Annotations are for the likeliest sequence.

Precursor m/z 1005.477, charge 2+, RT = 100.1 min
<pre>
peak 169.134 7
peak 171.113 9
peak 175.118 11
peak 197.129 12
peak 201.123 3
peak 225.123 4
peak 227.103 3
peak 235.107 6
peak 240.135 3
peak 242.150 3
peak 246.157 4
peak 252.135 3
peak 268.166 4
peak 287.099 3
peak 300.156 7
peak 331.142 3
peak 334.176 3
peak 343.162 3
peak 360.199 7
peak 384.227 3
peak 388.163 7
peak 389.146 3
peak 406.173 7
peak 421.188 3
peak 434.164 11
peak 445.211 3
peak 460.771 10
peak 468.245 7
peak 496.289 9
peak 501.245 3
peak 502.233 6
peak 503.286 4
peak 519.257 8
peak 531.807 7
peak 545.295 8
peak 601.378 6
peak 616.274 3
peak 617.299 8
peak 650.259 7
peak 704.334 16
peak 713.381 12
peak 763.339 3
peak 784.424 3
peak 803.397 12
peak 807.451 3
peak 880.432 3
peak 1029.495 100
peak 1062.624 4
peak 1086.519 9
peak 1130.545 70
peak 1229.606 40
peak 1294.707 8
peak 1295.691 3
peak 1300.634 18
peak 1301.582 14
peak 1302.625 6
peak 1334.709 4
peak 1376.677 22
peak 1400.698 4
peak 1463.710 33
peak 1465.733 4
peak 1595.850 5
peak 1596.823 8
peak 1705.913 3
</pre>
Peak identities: 171.113 is b2, 175.118 is y1, 201.123 is VT internal, 227.103 is PE internal, 235.107 is FS internal, 246.157 is y2, 287.099 is GGDG internal, 334.176 is SFV internal, 343.162 is b4, 360.199 is y3, 616.274 is b7-18, 617.299 is y6, 704.334 is y7, 763.339 is b8-18, 803.397 is y8, 880.432 is b9, 1029.495 is y10, 1130.545 is y11, 1229.606 is y12, 1376.677 is y13, 1463.710 is y14
Plausible peptides:
1) IGGDGFSFVTPEVSGAENAR	0.99
Chemical formula: C87H132N24O31 | Calculated monoisotopic mass: 2008.9490 Da | Share of listed intensity explained: 58% | Bond coverage: 13 of 19 | Protein match: UDP-3-O-acylglucosamine N-acyltransferase (lpxD, Q5LS40) | Protein positions: 179-198 | Observed mass: 2008.939 Da

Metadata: Species in the dataset: Alteromonas macleodii and Ruegeria pomeroyi DSS-3. Sample details: strain: DSS-3; material: cells; medium: acetate. The sample was digested using trypsin. For these measurements the instrument was Orbitrap Fusion.